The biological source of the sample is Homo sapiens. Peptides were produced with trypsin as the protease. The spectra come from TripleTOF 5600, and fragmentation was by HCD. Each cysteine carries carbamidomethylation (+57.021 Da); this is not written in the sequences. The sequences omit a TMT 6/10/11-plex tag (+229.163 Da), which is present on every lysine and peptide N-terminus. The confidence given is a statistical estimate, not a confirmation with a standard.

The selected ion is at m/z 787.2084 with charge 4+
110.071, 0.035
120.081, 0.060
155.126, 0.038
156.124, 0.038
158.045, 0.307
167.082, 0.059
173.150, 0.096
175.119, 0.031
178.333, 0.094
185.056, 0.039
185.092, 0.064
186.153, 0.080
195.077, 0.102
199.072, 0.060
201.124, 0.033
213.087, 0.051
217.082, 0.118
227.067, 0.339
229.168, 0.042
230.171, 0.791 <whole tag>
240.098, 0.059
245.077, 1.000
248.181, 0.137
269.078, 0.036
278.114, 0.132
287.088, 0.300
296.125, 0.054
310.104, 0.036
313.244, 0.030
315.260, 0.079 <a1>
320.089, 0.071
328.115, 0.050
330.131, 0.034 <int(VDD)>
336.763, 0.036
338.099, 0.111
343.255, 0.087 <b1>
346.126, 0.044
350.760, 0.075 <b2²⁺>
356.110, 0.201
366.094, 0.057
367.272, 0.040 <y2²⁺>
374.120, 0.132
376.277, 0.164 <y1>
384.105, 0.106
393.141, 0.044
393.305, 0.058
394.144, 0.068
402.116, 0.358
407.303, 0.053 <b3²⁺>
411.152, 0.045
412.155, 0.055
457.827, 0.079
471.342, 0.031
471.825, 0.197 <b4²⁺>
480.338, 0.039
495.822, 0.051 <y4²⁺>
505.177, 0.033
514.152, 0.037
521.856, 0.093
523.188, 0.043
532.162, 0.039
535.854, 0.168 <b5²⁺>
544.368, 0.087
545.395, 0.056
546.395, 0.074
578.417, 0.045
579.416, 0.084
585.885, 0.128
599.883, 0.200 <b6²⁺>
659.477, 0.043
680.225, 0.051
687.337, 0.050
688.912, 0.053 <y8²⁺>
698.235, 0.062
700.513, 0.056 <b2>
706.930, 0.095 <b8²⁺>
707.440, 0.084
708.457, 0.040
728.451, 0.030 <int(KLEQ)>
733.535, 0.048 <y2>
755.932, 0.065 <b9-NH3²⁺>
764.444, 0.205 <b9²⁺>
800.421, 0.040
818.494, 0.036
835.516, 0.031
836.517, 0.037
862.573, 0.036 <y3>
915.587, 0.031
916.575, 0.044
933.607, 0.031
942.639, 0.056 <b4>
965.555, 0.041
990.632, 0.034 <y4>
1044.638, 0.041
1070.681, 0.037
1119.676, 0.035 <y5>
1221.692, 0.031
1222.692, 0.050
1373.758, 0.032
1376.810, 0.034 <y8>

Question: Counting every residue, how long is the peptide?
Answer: 19 residues long.

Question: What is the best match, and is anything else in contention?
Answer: IKLEQQVDDLEGSLEQEKK
Estimated confidence: secure, 99%